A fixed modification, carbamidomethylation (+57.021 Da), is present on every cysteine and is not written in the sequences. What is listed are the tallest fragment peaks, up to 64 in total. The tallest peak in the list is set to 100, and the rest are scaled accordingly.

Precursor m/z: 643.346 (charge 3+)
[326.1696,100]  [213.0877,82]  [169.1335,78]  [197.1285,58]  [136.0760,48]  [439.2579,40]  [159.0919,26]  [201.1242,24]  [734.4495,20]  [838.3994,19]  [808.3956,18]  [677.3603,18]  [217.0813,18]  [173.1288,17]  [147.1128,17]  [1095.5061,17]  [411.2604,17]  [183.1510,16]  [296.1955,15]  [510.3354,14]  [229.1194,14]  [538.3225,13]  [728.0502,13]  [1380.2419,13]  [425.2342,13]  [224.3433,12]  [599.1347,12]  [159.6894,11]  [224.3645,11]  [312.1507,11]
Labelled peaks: 147.1128 -> y1, 159.0919 -> imm. W, 169.1335 -> a2, 197.1285 -> b2, 296.1955 -> int PVV, 312.1507 -> b3, 326.1696 -> int PDL, 425.2342 -> b4, 538.3225 -> b5, 677.3603 -> y5, 734.4495 -> b7, 808.3956 -> y6, 1095.5061 -> y9
Peptide: VPDLIPVVSEAMWDTKK
Confidence: confident, 99%
Mods: none | Formula: C88H142N20O26S | Matched intensity: 51% | Bonds covered: 9 of 16 | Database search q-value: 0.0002 | Protein match: Elongation factor 3 (SMACR_03040, A0A8S8ZNZ7) | Species: Sordaria macrospora | Order not shown by the fragments: V1-P2, P6-V7, S9-A11, W13-K16

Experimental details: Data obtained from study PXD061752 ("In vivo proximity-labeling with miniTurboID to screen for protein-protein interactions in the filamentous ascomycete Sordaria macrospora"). Species of origin: Sordaria macrospora. Sample details: material: mycelium, biotin affinity-enriched proteins; medium: Biomalt maize medium. Enzyme used for proteolysis: trypsin. The instrument in this experiment was Q Exactive HF. Processing: isotope clusters collapsed and converted to charge 1; other peaks left as measured.